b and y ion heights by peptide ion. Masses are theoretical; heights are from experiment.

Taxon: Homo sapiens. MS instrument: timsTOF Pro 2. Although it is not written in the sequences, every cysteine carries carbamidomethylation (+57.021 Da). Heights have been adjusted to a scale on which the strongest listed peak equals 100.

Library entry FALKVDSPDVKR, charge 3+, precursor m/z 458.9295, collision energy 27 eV
[517.3093,100] = y4
[522.2958,91] = y9++
[614.3621,58] = y5
[614.3564,51] = y11++
[351.2007,49] = y6++
[578.8379,46] = y10++
[458.2484,32] = y8++
[816.4210,32] = y7
[332.1969,31] = b3
[674.3872,31] = b6
[1043.5844,30] = y9
[307.6847,24] = y5++
[381.2133,20] = b7++
[402.2823,18] = y3
[915.4894,18] = y8
[761.4192,17] = b7
[559.3602,17] = b5
[701.3940,9] = y6

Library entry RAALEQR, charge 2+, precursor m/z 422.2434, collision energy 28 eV
[545.3042,100] = y4
[669.3679,100] = b6
[299.1826,94] = b3
[687.3784,94] = y6
[541.3093,71] = b5
[432.2201,66] = y3
[616.3413,51] = y5
[412.2667,32] = b4
[303.1775,17] = y2

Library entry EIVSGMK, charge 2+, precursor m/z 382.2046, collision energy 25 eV
[422.2068,100] = y4
[521.2752,41] = y5
[335.1747,22] = y3
[243.1339,12] = b2
[278.1533,10] = y2
[634.3593,7] = y6
[486.2558,4] = b5

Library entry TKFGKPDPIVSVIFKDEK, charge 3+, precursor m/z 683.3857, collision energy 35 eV
[483.2687,100] = y8++
[391.1823,39] = y3
[230.1499,36] = b2
[965.5302,36] = y8
[387.7109,31] = b7++
[637.8714,25] = y11++
[1389.7625,22] = y12
[519.2773,18] = y4
[695.3848,9] = y12++
[1064.5986,8] = y9

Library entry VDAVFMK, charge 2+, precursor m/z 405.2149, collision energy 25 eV
[425.2217,100] = y3
[595.3272,87] = y5
[710.3542,56] = y6
[278.1533,49] = y2
[532.2766,46] = b5
[286.1397,32] = b3
[215.1026,31] = b2
[524.2901,24] = y4

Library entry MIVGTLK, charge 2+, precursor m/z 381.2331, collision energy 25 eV
[517.3344,100] = y5
[630.4185,100] = y6
[260.1969,93] = y2
[418.2660,74] = y4
[361.2445,56] = y3